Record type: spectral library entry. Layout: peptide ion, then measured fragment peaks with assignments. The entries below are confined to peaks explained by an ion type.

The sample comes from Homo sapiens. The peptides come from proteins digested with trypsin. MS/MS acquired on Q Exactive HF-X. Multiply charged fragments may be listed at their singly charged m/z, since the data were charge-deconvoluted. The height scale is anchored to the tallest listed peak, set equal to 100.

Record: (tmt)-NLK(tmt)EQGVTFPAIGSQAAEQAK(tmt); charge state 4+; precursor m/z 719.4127
picco 101.071 int. 31 (immonium Q);
picco 102.055 int. 11 (immonium E);
picco 120.081 int. 29 (immonium F);
picco 141.103 int. 9 (PA-28 internal);
picco 145.061 int. 7 (GS internal);
picco 169.098 int. 21 (PA internal);
picco 172.109 int. 6 (QA-28 internal);
picco 183.077 int. 6 (AE-18 internal);
picco 198.088 int. 8 (SQ-18 internal);
picco 200.104 int. 14 (QA internal);
picco 201.088 int. 7 (AE internal);
picco 216.099 int. 19 (SQ internal);
picco 230.171 int. 54 (tag ion);
picco 255.110 int. 6 (GSQ-18 internal);
picco 271.141 int. 6 (QAA internal);
picco 273.120 int. 6 (GSQ internal);
picco 282.182 int. 7 (PAI internal);
picco 287.137 int. 7 (SQA internal);
picco 339.204 int. 5 (PAIG internal);
picco 344.158 int. 5 (GSQA internal);
picco 376.277 int. 67 (y1);
picco 447.314 int. 57 (y2);
picco 557.363 int. 10 (y3-18);
picco 558.346 int. 14 (y3-17);
picco 575.373 int. 30 (y3);
picco 704.417 int. 24 (y4);
picco 775.454 int. 22 (y5);
picco 846.491 int. 10 (y6);
picco 943.595 int. 13 (b4);
picco 1071.660 int. 12 (b5);
picco 1128.681 int. 25 (b6);
picco 1199.756 int. 15 (a7);
picco 1227.750 int. 39 (b7);
picco 1300.803 int. 6 (a8);
picco 1310.788 int. 47 (b8-18);
picco 1328.798 int. 84 (b8);
picco 1447.873 int. 25 (a9);
picco 1457.856 int. 38 (b9-18);
picco 1475.867 int. 100 (b9);
picco 1572.921 int. 13 (b10);
picco 1615.963 int. 8 (a11);
picco 1643.958 int. 90 (b11);
picco 1757.043 int. 12 (b12);
picco 1814.067 int. 7 (b13)
Probability correct: 99%

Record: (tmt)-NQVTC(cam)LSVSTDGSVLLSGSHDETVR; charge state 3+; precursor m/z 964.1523
picco 110.072 int. 15 (immonium H);
picco 133.043 int. 16 (immonium C(cam));
picco 159.113 int. 11 (SV-28 internal);
picco 171.077 int. 8 (ST-18 internal);
picco 175.119 int. 29 (y1);
picco 187.108 int. 14 (SV internal);
picco 189.088 int. 8 (ST internal);
picco 201.124 int. 7 (VT internal);
picco 217.082 int. 8 (TD internal);
picco 230.171 int. 23 (tag ion);
picco 344.214 int. 11 (b1);
picco 361.136 int. 7 (STDG internal);
picco 375.236 int. 17 (y3);
picco 444.279 int. 7 (a2);
picco 472.273 int. 38 (b2);
picco 494.230 int. 8 (y9(2+));
picco 504.279 int. 47 (y4);
picco 543.347 int. 11 (a3);
picco 571.342 int. 85 (b3);
picco 619.306 int. 19 (y5);
picco 654.379 int. 31 (b4-18);
picco 672.390 int. 73 (b4);
picco 756.366 int. 24 (y6);
picco 804.425 int. 11 (a5);
picco 814.409 int. 35 (b5-18);
picco 832.421 int. 75 (b5);
picco 843.398 int. 16 (y7);
picco 900.420 int. 49 (y8);
picco 917.509 int. 9 (a6);
picco 945.506 int. 51 (b6);
picco 987.453 int. 99 (y9);
picco 1014.527 int. 100 (b7-18);
picco 1032.538 int. 91 (b7);
picco 1082.518 int. 7 (y10-18);
picco 1100.536 int. 86 (y10);
picco 1113.595 int. 49 (b8-18);
picco 1131.606 int. 32 (b8);
picco 1213.620 int. 72 (y11);
picco 1218.638 int. 15 (b9);
picco 1312.689 int. 16 (y12);
picco 1560.752 int. 6 (b13-18)
Probability correct: 99%